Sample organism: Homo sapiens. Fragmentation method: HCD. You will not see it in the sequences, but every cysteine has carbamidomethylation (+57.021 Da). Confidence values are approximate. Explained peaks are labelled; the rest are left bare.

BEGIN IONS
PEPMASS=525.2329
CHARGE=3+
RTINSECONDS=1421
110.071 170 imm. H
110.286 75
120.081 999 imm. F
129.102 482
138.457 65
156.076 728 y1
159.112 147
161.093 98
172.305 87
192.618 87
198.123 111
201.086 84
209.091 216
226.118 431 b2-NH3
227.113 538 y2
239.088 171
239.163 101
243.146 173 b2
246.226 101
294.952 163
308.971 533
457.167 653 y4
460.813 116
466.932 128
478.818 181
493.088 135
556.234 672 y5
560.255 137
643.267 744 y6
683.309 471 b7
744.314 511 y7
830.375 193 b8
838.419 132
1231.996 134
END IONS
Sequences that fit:
#1 NKPDNGGFTSVDDAH 98%
Calculated mass: 1572.6805 Da | Precursor mass error: -2.3 ppm | Bond coverage: 8 of 14 | Source protein: Histidine ammonia-lyase (HAL, P42357) | Protein positions: 38-52 | Taxon: Homo sapiens | Neutral mass: 1572.677 Da